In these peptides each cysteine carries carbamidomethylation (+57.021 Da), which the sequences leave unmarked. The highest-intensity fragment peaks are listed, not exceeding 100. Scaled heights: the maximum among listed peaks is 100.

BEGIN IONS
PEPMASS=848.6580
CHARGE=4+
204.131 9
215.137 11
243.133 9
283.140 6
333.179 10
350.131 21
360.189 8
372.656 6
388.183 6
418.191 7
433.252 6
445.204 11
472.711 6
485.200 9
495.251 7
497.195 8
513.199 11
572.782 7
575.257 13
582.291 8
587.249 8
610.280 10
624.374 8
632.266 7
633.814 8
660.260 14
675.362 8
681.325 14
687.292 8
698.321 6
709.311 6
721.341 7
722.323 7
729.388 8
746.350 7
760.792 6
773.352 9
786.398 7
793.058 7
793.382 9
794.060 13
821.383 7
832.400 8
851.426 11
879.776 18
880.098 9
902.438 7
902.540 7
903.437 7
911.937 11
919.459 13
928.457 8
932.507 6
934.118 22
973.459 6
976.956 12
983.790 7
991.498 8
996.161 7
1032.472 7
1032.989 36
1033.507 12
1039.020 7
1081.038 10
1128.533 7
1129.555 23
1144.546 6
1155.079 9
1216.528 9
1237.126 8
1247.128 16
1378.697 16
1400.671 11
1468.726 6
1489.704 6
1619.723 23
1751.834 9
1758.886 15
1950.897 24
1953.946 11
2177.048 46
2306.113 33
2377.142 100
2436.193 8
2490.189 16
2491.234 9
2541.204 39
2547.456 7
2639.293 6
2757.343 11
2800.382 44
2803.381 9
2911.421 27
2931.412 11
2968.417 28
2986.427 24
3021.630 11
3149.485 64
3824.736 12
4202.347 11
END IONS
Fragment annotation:
  204.131 y2
  333.179 y3
  919.459 y8
  1950.897 y17
  2177.048 y19
  2306.113 y20
  2377.142 y21
  793.058 y21+++
  2490.189 y22
  879.776 y23+++
  2800.382 y24
  1400.671 y24++
  934.118 y24+++
  2986.427 y26
  996.161 y26+++
  3149.485 y27
  243.133 b2
  902.438 y8-NH3
  973.459 y9-NH3
  681.325 y12-H2O++
  1489.704 y13-H2O
  1144.546 y20-H2O++
  1237.126 y22-NH3++
  2911.421 y25-H2O
  2968.417 y26-H2O
  388.183 b3-H2O
  445.204 b4-H2O
  1751.834 b15-H2O
  215.137 a2
  513.199 YGEY internal
  903.437 y8-NH3 13C
Peptide candidates:
* EIYGEYFLAELIEAQDKDHHAVVCEVEGK [fairly confident]
Formula: C151H227N37O50S
Calculated mass: 3390.6078 Da
Precursor error: -1.5 ppm
Intensity explained: 47%
Backbone bonds with an ion: 12 of 28
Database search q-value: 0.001
Source protein: Cilia- and flagella-associated protein 61 (Cfap61, Q8CEL2)
Neutral mass: 3390.603 Da

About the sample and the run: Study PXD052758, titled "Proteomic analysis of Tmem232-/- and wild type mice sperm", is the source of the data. The sample derives from Mus musculus. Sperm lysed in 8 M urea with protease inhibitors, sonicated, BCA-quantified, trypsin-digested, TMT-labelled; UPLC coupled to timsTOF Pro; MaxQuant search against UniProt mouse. Sample details: material: sperm from caudal epididymis; time: 8 weeks old; multiplexed genotypes: Tmem232 knockout and wild type. Digested with trypsin. Note that the instrument was timsTOF Pro. Fragment peaks have been charge-reduced to 1+ wherever their charge could be determined.